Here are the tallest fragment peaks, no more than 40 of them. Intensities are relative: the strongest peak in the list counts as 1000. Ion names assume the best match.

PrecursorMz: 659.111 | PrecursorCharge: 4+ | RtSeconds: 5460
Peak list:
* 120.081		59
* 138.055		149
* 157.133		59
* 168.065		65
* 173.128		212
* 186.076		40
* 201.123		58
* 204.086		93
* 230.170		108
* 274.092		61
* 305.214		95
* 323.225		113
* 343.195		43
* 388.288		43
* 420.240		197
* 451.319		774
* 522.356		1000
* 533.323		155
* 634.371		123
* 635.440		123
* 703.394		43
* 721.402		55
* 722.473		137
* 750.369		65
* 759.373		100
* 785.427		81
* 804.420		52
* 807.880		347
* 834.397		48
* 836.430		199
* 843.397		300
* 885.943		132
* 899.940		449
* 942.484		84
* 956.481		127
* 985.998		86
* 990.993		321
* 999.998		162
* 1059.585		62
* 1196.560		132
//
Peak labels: 451.32 -> y1 +K[TMTpro]; 522.36 -> y2 +A; 635.44 -> y3 +L; 722.47 -> y4 +S; 420.24 -> b1 +[TMTpro]-D; 533.32 -> b2 +I; 634.37 -> b3 +T; 721.40 -> b4 +S; 836.43 -> b5 +D; 1196.56 -> b9; 750.37 -> b11^2 +FR; 807.88 -> b12^2 +N[Deamidated]; 843.40 -> b13^2 +A; 899.94 -> b14^2 +L; 956.48 -> b15^2 +L; 1000.00 -> b16^2 +S; 703.39 -> b4-H2O; 834.40 -> b13-H2O^2; 990.99 -> b16-H2O^2; 173.13 -> internal LS-CO; 201.12 -> internal LS; 120.08 -> immonium F; 305.21 -> tag ion
Plausible peptides: {"[TMTpro]-DITSDTSGDFRN[Deamidated]ALLSLAK[TMTpro]": "confident"}
Formula: C102[13C]14H191N25[15N]4O39; Theoretical neutral mass: 2632.4205 Da; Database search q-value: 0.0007; Protein's organism: Homo sapiens; Neutral mass: 2632.415 Da

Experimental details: Source species: Homo sapiens. Enzyme used for proteolysis: trypsin. MS2 spectra: HCD, acquired on Orbitrap Exploris 480.